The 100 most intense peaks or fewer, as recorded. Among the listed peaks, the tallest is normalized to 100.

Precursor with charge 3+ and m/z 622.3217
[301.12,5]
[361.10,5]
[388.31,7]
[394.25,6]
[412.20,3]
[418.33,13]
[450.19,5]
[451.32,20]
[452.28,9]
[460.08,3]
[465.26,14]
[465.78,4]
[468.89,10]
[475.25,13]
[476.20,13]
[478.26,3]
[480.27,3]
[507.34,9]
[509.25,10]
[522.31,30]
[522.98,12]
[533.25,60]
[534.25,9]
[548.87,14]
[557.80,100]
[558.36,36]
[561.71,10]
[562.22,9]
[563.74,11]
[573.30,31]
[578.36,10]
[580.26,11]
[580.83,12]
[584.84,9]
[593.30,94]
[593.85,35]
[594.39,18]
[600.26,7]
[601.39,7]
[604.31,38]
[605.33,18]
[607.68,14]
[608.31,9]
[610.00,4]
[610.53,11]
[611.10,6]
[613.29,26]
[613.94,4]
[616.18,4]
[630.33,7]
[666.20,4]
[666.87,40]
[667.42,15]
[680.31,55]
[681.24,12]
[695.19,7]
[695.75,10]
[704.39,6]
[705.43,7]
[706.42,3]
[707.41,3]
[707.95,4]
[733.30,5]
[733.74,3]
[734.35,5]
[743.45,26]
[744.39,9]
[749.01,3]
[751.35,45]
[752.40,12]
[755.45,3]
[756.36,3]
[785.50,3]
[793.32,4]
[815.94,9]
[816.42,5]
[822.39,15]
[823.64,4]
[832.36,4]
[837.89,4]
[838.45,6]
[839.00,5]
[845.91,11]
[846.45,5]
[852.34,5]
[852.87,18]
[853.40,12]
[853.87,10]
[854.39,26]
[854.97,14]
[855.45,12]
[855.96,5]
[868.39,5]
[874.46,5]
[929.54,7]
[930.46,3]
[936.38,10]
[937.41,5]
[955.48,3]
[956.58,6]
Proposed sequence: (+304.21)-IPDLWNAAFGDGER
Certainty: almost certain
Mods: a TMTpro tag on the N-terminus
Chemical formula: C78[13C]7H126N20[15N]2O25
Calculated monoisotopic mass: 1863.9440 Da
Mass error: -0.4 ppm
Matched intensity: 44%
Protein match: Membrane-associated zinc metalloprotease (KY5_5840, A0A291QH23)
Precursor neutral mass: 1863.943 Da
Residues whose order the peaks leave open: P2-D3, G12-E13
Annotated peaks:
y3: 361.10
b1: 418.33
y9²⁺: 468.89
y4: 476.20
y5: 533.25
y5 iso1: 534.25
b7-H2O²⁺: 548.87
b7²⁺: 557.80
y10²⁺: 561.71
b8²⁺: 593.30
b3: 630.33
b9²⁺: 666.87
y6: 680.31
y6 iso1: 681.24
b4: 743.45
b4 iso1: 744.39
y7: 751.35
y7 iso1: 752.40
y8: 822.39
b13²⁺: 845.91
b5: 929.54
b5 iso1: 930.46
y9: 936.38
y9 iso1: 937.41

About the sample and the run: In terms of species, the sample is from Streptomyces formicae. Sample conditions: material: whole-cell biomass; medium: SFM agar; time: 5 days growth. Proteolysis: trypsin. The mass spectrometer used was Orbitrap Eclipse, with CID as the fragmentation method. Fragment tolerance: 0.5 m/z.